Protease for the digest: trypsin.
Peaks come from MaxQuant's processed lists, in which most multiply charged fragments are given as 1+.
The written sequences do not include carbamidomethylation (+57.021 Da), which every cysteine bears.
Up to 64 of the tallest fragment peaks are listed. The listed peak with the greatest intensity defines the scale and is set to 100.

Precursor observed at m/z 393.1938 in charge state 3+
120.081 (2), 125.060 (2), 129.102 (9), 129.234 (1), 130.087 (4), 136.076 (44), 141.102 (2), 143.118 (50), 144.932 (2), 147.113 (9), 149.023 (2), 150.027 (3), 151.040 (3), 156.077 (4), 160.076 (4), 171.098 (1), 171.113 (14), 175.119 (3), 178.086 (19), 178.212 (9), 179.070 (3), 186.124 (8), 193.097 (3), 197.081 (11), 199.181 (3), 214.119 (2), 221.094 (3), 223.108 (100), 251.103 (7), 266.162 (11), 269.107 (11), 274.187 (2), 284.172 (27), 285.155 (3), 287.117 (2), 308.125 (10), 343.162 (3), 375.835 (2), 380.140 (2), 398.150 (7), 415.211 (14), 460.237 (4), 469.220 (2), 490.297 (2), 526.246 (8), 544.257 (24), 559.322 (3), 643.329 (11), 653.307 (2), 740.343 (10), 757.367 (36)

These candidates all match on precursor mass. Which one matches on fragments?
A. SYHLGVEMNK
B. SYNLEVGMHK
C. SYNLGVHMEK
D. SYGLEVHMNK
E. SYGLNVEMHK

SYGLNVEMHK, option E. Totals of matched b and y ions: 2 for A, 4 for B, 4 for C, 4 for D and 8 for E.

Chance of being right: 99%
Fragment ions: 223.108 = a2, 143.118 = int GL-CO, 136.076 = imm Y, 757.367 = y6, 284.172 = y2, 544.257 = y4, 415.211 = y3, 171.113 = int GL, 266.162 = y2-H2O, 643.329 = y5, 269.107 = int MH, 740.343 = y6-NH3, 308.125 = b3, 147.113 = y1, 129.102 = y1-H2O, 186.124 = int NV-CO, 526.246 = y4-H2O, 398.150 = int EMH, 251.103 = b2, 130.087 = y1-NH3, 343.162 = int NVE, 221.094 = int YG, 285.155 = int GLN, 193.097 = int YG-CO, 380.140 = int EMH-H2O, 214.119 = int NV